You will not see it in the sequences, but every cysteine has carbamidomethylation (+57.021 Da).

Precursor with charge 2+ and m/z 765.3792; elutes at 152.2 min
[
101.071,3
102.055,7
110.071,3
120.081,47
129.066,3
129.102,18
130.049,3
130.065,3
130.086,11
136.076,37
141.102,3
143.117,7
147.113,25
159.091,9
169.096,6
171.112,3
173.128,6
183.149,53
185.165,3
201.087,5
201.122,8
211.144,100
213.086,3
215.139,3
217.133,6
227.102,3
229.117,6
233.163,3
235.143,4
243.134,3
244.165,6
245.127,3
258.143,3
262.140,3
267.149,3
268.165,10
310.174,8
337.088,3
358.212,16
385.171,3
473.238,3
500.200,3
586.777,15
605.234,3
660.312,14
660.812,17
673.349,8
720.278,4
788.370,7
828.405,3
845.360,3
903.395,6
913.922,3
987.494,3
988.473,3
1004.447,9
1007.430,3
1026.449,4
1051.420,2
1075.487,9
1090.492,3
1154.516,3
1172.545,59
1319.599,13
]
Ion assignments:
- Imm-F, 120.081
- y1-H2O+, 129.102
- y1-NH3+, 130.086
- Imm-Y, 136.076
- internal PA-CO, 141.102
- y1+, 147.113
- internal PA, 169.096
- internal SL-CO, 173.128
- a2+, 183.149
- internal SL, 201.122
- b2+, 211.144
- internal FP-CO, 217.133
- internal FP, 245.127
- y2+, 310.174
- b3+, 358.212
- internal PATD, 385.171
- y3+, 473.238
- internal PATDD, 500.200
- y10++, 586.777
- y11++, 660.312
- y11++ 13C, 660.812
- y5+, 673.349
- y6+, 788.370
- y7+, 903.395
- y8+, 1004.447
- y9+, 1075.487
- y10-H2O+, 1154.516
- y10+, 1172.545
- y11+, 1319.599
Ranking:
  PLFPATDDSLYYK | high, 99%
Modifications: none; Explained intensity: 79%; Protein's organism: Homo sapiens; Measured neutral mass: 1528.744 Da

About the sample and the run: The sample derives from Homo sapiens. Recorded for this sample: material: colorectal tissue, microdissected cells (FFPE); clinical group: normal mucosa. The data were collected using HCD fragmentation.